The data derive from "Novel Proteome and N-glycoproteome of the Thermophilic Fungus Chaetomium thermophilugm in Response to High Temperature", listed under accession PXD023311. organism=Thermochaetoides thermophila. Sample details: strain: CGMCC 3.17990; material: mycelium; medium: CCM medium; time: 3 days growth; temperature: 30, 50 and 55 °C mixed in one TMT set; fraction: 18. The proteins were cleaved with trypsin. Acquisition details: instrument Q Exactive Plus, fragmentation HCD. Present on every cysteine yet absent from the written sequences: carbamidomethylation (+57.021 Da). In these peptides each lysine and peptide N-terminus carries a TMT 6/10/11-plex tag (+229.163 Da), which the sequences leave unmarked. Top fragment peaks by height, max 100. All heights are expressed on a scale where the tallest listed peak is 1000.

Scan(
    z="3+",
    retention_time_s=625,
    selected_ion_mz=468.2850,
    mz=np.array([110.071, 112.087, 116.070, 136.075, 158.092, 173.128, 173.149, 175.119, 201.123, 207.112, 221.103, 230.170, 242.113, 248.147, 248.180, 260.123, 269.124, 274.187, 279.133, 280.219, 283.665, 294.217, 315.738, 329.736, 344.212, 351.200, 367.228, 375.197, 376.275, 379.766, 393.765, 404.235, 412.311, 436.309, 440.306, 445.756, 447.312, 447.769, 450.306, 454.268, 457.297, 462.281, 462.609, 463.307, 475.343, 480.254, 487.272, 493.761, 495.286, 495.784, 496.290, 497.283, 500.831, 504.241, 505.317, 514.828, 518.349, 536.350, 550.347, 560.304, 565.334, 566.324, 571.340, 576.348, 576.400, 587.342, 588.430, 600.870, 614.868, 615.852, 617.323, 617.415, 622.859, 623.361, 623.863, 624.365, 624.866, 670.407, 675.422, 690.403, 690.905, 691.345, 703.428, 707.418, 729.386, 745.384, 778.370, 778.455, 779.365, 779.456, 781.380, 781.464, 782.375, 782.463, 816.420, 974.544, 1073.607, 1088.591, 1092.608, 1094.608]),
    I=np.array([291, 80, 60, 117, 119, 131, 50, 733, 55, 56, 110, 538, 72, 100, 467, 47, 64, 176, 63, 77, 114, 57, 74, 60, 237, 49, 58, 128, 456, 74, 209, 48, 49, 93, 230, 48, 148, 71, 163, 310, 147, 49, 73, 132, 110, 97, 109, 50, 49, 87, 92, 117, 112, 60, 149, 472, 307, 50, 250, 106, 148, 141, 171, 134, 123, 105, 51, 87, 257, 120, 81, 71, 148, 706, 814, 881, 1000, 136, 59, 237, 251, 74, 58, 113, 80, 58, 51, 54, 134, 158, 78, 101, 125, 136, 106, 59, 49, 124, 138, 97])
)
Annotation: 175.119 (y1) | 230.170 (intact tag) | 514.828 (b5(2+)) | 614.868 (b7(2+)) | 550.347 (b6(2+)) | 393.765 (b3(2+)) | 450.306 (b4(2+)) | 375.197 (y3) | 158.092 (y1-NH3) | 816.420 (y7) | 617.323 (y5) | 112.087 (imm. R-NH3) | 462.609 (p-NH3(3+)) | 329.736 (b2(2+)) | 504.241 (y4) | 745.384 (y6) | 294.217 (b1(2+)) | 462.281 (p-H2O(3+))
Putative IDs: {"KAQLEAER": 0.99}
Modified residues: only the fixed ones
Theoretical neutral mass: 1401.8346 Da
Error: -1.0 ppm
Explained intensity: 22%
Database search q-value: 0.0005
Protein match: Putative pre-mRNA splicing protein (CTHT_0029350, G0S847)
Precursor neutral mass: 1401.833 Da
Stretches of unproven order: none